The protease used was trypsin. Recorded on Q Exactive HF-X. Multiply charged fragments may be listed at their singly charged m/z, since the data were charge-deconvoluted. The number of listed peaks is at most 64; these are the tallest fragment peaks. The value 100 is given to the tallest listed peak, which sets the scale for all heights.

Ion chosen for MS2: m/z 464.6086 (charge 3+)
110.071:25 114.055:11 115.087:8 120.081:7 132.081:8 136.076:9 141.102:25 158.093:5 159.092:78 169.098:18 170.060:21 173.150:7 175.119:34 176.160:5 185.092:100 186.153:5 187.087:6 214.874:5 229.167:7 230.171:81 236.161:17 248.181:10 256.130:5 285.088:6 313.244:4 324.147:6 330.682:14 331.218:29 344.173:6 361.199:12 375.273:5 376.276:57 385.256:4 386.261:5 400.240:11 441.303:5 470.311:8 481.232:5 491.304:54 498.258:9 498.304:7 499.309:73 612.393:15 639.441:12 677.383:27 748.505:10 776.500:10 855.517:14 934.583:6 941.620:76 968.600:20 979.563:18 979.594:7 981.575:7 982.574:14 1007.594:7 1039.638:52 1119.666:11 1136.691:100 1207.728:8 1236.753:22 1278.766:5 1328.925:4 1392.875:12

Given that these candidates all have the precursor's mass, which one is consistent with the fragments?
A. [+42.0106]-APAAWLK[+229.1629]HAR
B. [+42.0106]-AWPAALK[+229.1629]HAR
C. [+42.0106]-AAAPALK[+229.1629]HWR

Chosen: C ([+42.0106]-AAAPALK[+229.1629]HWR). Matched b and y ions stand at 4 for A, 3 for B and 12 for C.

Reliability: 99%
Fragment matches: 110.07 [imm H], 114.06 [b1+], 158.09 [y1-NH3+], 159.09 [imm W], 175.12 [y1+], 185.09 [b2+], 230.17 [whole tag], 256.13 [b3+], 344.17 [y2-NH3+], 361.20 [y2+], 481.23 [y3-NH3+], 498.26 [y3+], 639.44 [int(PALK[+229.1629])], 776.50 [int(PALK[+229.1629]H)], 855.52 [y4+], 968.60 [y5+], 1039.64 [y6+], 1119.67 [y7-NH3+], 1136.69 [y7+], 1207.73 [y8+], 1278.77 [y9+]